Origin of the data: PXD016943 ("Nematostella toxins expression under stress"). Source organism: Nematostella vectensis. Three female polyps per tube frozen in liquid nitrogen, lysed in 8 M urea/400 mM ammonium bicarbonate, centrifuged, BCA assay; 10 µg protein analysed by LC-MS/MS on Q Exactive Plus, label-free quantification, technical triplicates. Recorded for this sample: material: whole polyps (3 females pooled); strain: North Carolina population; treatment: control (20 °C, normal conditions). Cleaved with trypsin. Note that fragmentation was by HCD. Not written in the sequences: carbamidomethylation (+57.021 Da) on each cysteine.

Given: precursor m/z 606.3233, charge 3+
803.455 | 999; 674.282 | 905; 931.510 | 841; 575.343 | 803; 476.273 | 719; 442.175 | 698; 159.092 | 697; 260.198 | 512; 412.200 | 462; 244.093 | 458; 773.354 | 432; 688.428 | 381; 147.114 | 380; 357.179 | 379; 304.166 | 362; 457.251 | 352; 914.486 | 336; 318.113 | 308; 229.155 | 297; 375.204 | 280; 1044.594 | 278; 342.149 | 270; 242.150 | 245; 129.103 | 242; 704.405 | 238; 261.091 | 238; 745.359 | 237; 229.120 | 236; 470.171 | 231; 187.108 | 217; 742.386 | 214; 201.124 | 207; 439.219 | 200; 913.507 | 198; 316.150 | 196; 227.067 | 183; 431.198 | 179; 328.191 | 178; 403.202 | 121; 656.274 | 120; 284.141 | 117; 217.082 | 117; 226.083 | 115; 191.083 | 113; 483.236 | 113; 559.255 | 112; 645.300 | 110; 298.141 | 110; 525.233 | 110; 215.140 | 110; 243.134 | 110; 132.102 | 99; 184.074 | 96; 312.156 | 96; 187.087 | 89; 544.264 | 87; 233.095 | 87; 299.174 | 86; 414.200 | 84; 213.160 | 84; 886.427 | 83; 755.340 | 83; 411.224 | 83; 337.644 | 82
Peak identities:
ion	m/z
y1	147.114
y2	260.198
y4	476.273
y5	575.343
y6	688.428
y7	803.455
y8	931.510
y9	1044.594
b2	261.091
b3	318.113
b4	431.198
b5	559.255
b6	674.282
b7	773.354
y1-H2O	129.103
y8-H2O	913.507
y8-NH3	914.486
y8-H2O²⁺	457.251
b6-H2O	656.274
b7-H2O	755.340
a2	233.095
a4	403.202
a7	745.359
internal VS	187.108
internal DI-CO	201.124
internal VI	213.160
internal EI-CO	215.140
internal SE	217.082
internal DI	229.120
internal LQ	242.150
internal EI	243.134
internal QD	244.093
internal VSE-H2O	298.141
internal GLQ	299.174
internal VSE	316.150
internal DVI	328.191
internal LQD	357.179
internal GLQD	414.200
Candidate sequences:
1. MEGLQDVIQDIVSEIK (confident, 99%)
Modifications: none | Mass error: +10.6 ppm | Share of listed intensity explained: 68% | Source protein: Vitellogenin (NEMVEDRAFT_v1g205229, A7S177) | Residues: 768-783 | Organism: Nematostella vectensis | Neutral mass: 1815.948 Da